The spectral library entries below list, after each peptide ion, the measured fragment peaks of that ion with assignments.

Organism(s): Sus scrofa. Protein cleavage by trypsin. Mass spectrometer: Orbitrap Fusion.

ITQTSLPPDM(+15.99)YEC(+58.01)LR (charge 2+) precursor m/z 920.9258
173.461;29,
173.494;314,
173.506;22,
230.112;54 int TQ,
284.159;55,
313.148;26 int TQT-H2O,
325.187;41 b3-H2O,
331.161;32 int TQT,
343.199;20 b3,
367.196;19,
397.242;24,
400.183;23,
415.255;21,
480.280;22,
495.256;71,
496.251;20,
513.266;105 b5-H2O,
531.275;44 b5,
567.250;22 y9-CH4SO^2+,
599.249;229 y9^2+,
608.339;58,
609.328;33,
626.349;97 b6-H2O,
627.344;25,
644.362;31 b6,
824.361;21 y6-CH4SO,
888.360;40 y6,
1003.382;20 y7,
1036.448;25,
1100.438;42 y8,
1112.558;20,
1133.492;397 y9-CH4SO,
1179.483;31 y9-H2O,
1180.470;25 y9-NH3,
1197.491;999 y9,
1246.578;34 b11-NH3,
1247.597;21,
1310.571;76 y10,
1397.611;63 y11,
1498.651;42 y12
ID confidence: 99%

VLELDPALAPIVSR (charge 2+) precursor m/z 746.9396
129.102;13,
136.076;17,
155.477;13,
160.181;12,
173.459;114,
173.494;999,
173.507;123,
173.553;21,
173.593;10,
185.165;51 a2,
187.107;31,
213.160;53 b2,
243.134;31,
274.189;15,
340.151;33 int ELD-H2O,
342.202;63 b3,
358.161;28 int ELD,
361.228;13,
429.243;14,
462.287;50 y9^2+,
471.251;16,
482.139;14,
482.227;20,
531.691;15,
570.311;23 b5,
571.359;38 y5,
589.304;17,
642.394;36 y6,
749.308;19,
755.478;19 y7,
806.358;21,
826.507;18 y8,
923.568;411 y9,
971.009;31,
1038.596;104 y10,
1151.679;37 y11,
1280.740;31,
1281.725;23
ID confidence: 99%

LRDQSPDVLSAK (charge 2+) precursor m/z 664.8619
127.088;100,
129.103;384 y1-H2O,
130.087;132 y1-NH3,
136.077;178,
147.114;327 y1,
173.473;146,
175.121;159,
187.110;132,
196.146;96,
200.141;96 y2-H2O,
214.157;108,
218.152;296 y2,
253.168;89 b2-NH3,
305.185;438 y3,
385.223;103 b3,
406.703;95 b7^2+,
418.270;139 y4,
456.237;98 b8^2+,
507.762;110,
512.779;89 b9^2+,
517.342;153 y5,
547.797;89,
555.786;126,
556.289;221,
600.357;491,
655.840;119,
656.342;190,
795.394;220,
812.399;999 b7,
911.467;583 b8,
924.437;185,
996.557;207 a9,
1013.507;133,
1014.514;160,
1024.553;389 b9,
1087.496;242,
1093.579;148 b10-H2O,
1111.581;208 b10,
1154.632;151 a11,
1182.622;195 b11
ID confidence: 99%